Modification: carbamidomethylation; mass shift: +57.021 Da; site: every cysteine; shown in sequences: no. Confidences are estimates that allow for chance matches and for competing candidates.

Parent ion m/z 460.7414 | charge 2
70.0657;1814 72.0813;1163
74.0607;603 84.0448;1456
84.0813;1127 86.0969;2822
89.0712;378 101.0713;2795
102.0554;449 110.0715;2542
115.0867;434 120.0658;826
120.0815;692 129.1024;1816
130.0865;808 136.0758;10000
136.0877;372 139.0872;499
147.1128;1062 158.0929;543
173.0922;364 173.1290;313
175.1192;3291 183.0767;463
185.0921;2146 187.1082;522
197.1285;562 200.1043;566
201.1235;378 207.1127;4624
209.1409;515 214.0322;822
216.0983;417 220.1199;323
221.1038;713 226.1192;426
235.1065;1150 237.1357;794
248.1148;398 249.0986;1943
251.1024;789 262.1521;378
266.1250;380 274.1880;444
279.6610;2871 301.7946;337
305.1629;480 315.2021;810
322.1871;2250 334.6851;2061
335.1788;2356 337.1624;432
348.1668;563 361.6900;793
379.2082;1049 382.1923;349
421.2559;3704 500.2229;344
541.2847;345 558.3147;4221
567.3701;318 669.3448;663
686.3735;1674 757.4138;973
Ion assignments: imm V 72.0813; imm Q-NH3 84.0448; imm Q 101.0713; imm H 110.0715; imm F 120.0815; imm Y 136.0758; y1-NH3 158.0929; y1 175.1192; int(AQ) 200.1043; a2 207.1127; int(HV-CO) 209.1409; b2 235.1065; int(HV) 237.1357; int(QH) 266.1250; y4(2+) 279.6610; y2-NH3 305.1629; y2 322.1871; y5-NH3(2+) 335.1788; int(AQH) 337.1624; y6(2+) 379.2082; y3 421.2559; b4 500.2229; y4-NH3 541.2847; y4 558.3147; y5-NH3 669.3448; y5 686.3735; y6 757.4138
What it could be:
  YAQHVFR (confidence 99%)
PTMs: none
Molecular formula: C43H61N13O10
Calculated mass: 919.4664 Da
Mass error: +2.0 ppm
Bonds covered: 6 of 6
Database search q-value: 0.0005
Measured neutral mass: 919.468 Da
Cleavage: one end was not made by the enzyme
Stretches of unproven order: none

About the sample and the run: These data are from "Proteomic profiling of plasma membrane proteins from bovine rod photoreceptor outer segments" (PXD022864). Organisms in this study: Bos taurus and Mus musculus. Conditions of this sample: material: retina serial section; section number: 2. The protease used was trypsin. For these measurements the instrument was Q Exactive HF and fragmentation was done by HCD.